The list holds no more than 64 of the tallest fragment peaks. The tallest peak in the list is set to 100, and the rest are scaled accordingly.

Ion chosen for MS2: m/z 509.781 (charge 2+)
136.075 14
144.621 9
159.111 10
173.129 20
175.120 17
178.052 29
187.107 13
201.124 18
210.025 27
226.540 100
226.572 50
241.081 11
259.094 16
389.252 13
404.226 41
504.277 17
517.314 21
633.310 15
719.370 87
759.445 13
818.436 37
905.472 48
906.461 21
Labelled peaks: y1 +R at 175.120, y3 +IT at 389.252, y4 +D at 504.277, y6 +SQ at 719.370, y7 +V at 818.436, y8 +S at 905.472, b2 +LS at 201.124, a2 at 173.129
Peptide candidates:
1) LSVSQDITR: 99%
PTMs: none
Cleavages seen: 6 of 8
Precursor neutral mass: 1017.547 Da
Peptide ends: one end was not made by the enzyme
Order not fixed by the main ion series: S4-Q5, I7-T8

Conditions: The biological material was derived from Fervidobacterium gondwanense DSM 13020. Experimental condition: strain: DSM 13020; genome: CP126501. Cleaved with trypsin. Recorded on Orbitrap Exploris 480.